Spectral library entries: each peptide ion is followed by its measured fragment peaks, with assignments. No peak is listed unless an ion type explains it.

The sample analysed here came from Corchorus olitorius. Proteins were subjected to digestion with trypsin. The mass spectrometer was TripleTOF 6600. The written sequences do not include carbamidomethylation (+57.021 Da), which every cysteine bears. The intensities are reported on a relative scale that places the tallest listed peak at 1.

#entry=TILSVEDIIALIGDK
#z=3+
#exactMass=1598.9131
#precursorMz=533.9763
215.141,0.165 <b_2>
286.134,0.165 <internal-IGD>
319.157,1.000 <y_3>
356.229,0.331 <y_7-H2O 2+>
432.234,0.165 <y_4>
470.264,0.331 <y_9-H2O 2+>
486.317,0.165 <a_5>
514.339,0.248 <b_5>
545.317,0.165 <y_5>
616.360,0.827 <y_6>
729.439,0.508 <y_7>
758.391,0.747 <b_7>
1086.643,0.166 <y_10>
1185.621,0.165 <y_11>
P(correct): 0.99

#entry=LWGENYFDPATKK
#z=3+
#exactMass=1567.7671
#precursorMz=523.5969
263.102,0.029 <internal-FD>
272.173,0.020 <a_2>
272.680,0.061 <y_5 2+>
282.157,0.020 <b_2-H2O>
300.172,0.050 <b_2>
376.267,0.041 <y_3>
398.244,0.109 <internal-PATK>
464.179,0.022 <internal-GENY>
542.287,0.030 <y_9 2+>
544.332,1.000 <y_5>
600.270,0.025 <b_5>
635.320,0.097 <y_11 2+>
659.365,0.067 <y_6>
728.358,0.061 <y_12 2+>
806.443,0.160 <y_7>
969.492,0.041 <y_8>
1083.534,0.124 <y_9>
1212.602,0.015 <y_10>
1438.671,0.077 <y_12-NH3>
P(correct): 0.99

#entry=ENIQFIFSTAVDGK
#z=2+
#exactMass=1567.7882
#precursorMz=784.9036
204.133,0.213 <y_2>
244.094,0.528 <b_2>
401.201,0.218 <y_4-NH3>
489.281,0.209 <y_5>
615.291,0.213 <b_5-NH3>
632.302,0.353 <b_5>
824.415,0.594 <y_8>
825.407,0.253 <y_8 isotope>
937.500,0.866 <y_9>
979.482,0.236 <b_8>
1067.524,0.236 <y_10-NH3>
1084.579,1.000 <y_10>
1085.565,0.291 <y_10 isotope>
1212.631,0.234 <y_11>
P(correct): 0.99

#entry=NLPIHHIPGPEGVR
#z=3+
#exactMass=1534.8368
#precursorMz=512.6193
356.193,0.371 <y_7 2+>
549.815,0.246 <y_10 2+>
557.323,0.240 <y_5>
654.838,0.359 <y_12 2+>
711.364,0.479 <y_7>
711.424,0.240 <y_13 2+>
712.386,1.000 <b_6>
961.511,0.120 <y_9>
1098.565,0.105 <y_10>
P(correct): 0.99

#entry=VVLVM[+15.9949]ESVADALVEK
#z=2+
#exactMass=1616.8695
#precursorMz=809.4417
247.117,0.078 <internal-VM[+15.9949]>
258.138,0.027 <y_2-H2O>
276.158,0.086 <y_2>
312.222,1.000 <b_3>
357.182,0.029 <internal-VADA>
360.199,0.067 <internal-LVM[+15.9949]>
375.230,0.116 <y_3>
376.153,0.062 <internal-VM[+15.9949]E>
488.301,0.048 <y_4>
559.351,0.138 <y_5>
604.284,0.021 <y_11 2+>
674.367,0.036 <y_6>
745.410,0.295 <y_7>
844.458,0.315 <y_8>
931.517,0.151 <y_9>
1042.539,0.032 <y_10-H2O>
1060.557,0.509 <y_10>
1143.592,0.074 <y_11-CH4SO>
1207.605,0.345 <y_11>
1242.667,0.048 <y_12-CH4SO>
1306.635,0.067 <y_12>
1419.788,0.021 <y_13>
P(correct): 0.99